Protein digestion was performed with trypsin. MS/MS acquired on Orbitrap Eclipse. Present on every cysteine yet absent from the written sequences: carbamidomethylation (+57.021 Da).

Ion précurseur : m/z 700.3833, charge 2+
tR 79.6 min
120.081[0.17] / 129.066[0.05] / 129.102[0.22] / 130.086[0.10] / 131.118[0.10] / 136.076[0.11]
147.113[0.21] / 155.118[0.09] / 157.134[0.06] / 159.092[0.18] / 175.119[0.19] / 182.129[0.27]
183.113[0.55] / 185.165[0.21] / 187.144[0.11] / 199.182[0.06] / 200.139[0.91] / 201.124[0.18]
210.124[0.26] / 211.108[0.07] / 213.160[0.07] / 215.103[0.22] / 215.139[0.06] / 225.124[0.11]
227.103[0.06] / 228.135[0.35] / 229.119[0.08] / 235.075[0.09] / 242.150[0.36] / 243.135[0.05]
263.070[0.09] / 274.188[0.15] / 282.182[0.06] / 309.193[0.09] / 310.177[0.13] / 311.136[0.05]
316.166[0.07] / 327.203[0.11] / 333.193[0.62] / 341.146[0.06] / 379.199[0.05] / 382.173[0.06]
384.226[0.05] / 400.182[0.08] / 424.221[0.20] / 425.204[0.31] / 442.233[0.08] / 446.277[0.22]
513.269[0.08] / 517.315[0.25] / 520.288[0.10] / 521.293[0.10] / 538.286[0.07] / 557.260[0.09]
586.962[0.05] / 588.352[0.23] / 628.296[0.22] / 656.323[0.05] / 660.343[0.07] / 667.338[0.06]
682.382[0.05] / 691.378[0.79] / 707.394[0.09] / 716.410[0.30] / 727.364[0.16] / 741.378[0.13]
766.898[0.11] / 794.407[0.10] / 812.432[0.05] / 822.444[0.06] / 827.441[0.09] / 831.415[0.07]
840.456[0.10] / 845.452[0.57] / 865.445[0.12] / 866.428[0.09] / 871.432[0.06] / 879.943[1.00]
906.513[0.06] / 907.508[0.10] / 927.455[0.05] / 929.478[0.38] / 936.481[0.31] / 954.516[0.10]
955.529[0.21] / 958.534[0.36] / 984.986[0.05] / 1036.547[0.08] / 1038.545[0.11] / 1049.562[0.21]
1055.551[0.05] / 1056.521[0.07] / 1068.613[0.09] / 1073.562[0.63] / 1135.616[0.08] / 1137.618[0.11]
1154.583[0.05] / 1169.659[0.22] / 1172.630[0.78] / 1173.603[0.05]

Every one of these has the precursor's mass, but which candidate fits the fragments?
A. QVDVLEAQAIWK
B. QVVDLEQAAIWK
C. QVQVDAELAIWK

B, QVVDLEQAAIWK. Per candidate, the matched b and y ions number 10 for A, 13 for B and 6 for C.

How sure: secure
Interpreted peaks: 200.139 = a2+ | 691.378 = precursor-H2O++ | 1172.630 = y10+ | 1073.562 = y9+ | 333.193 = y2+ | 845.452 = y7+ | 958.534 = y8+ | 228.135 = b2+ | 425.204 = b4-NH3+ | 936.481 = b9-H2O+ | 716.410 = y6+ | 210.124 = b2-H2O+ | 517.315 = y4+ | 588.352 = y5+ | 215.103 = VD internal | 129.102 = y1-H2O+ | 446.277 = y3+ | 1049.562 = b10-H2O+ | 147.113 = y1+ | 424.221 = b4-H2O+ | 159.092 = W immonium | 201.124 = DL-CO internal | 310.177 = b3-NH3+ | 865.445 = b8-H2O+ | 225.124 = LE-H2O internal | 327.203 = b3+ | 794.407 = b7-H2O+ | 130.086 = y1-NH3+ | 827.441 = y7-H2O+ | 309.193 = b3-H2O+ | 866.428 = b8-NH3+ | 229.119 = DL internal | 400.182 = EQAA internal | 442.233 = b4+ | 211.108 = b2-NH3+ | 316.166 = y2-NH3+ | 538.286 = b5-NH3+ | 215.139 = LE-CO internal | 1055.551 = y9-H2O+ | 243.135 = LE internal | 384.226 = QAAI internal